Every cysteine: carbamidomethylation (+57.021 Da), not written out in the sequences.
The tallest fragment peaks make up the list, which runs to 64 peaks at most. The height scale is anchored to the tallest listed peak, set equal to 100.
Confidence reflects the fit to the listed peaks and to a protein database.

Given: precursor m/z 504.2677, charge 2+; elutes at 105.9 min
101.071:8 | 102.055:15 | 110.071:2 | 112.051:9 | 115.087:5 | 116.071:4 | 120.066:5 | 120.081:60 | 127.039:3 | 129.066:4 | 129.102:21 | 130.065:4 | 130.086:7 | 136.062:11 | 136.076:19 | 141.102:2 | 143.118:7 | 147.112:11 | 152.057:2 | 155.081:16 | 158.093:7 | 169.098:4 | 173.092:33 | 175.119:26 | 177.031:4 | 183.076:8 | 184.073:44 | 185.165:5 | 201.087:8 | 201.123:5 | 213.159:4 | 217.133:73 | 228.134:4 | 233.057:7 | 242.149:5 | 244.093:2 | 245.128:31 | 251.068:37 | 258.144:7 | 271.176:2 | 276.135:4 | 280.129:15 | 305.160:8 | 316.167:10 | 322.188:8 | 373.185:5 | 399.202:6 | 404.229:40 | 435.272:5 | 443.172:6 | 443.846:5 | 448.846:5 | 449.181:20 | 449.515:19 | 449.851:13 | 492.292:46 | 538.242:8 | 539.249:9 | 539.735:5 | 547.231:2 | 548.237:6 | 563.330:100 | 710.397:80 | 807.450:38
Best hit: EAPFAGLFR, probability 0.99
Formula: C48H70N12O12
Explained intensity: 64%
Cleavages seen: 7 of 8
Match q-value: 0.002
Source protein: Uncharacterized protein (D9Q98_008584, A0A9D4TIC8)
Location: 58-66
Order taken from the database: E1-A2
Assignments: 101.071 = AG-CO internal, 102.055 = a1, 120.081 = Imm-F, 129.066 = AG internal, 141.102 = AP-CO internal, 158.093 = y1-NH3, 169.098 = AP internal, 173.092 = a2, 175.119 = y1, 183.076 = b2-H2O, 201.087 = b2, 217.133 = PF-CO internal, 242.149 = AGL internal, 245.128 = PF internal, 276.135 = FAG internal, 280.129 = b3-H2O, 305.160 = y2-NH3, 316.167 = APF internal, 322.188 = y2, 373.185 = PFAG internal, 404.229 = y7++, 435.272 = y3, 492.292 = y4, 563.330 = y5, 710.397 = y6, 807.450 = y7

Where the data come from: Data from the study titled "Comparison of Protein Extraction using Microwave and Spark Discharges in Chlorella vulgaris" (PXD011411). Origin (species): Chlorella vulgaris. Conditions of this sample: material: whole cells; treatment: spark discharge; extract: pellet; time: directly processed. enzyme=trypsin. Acquisition details: instrument Q Exactive, fragmentation HCD.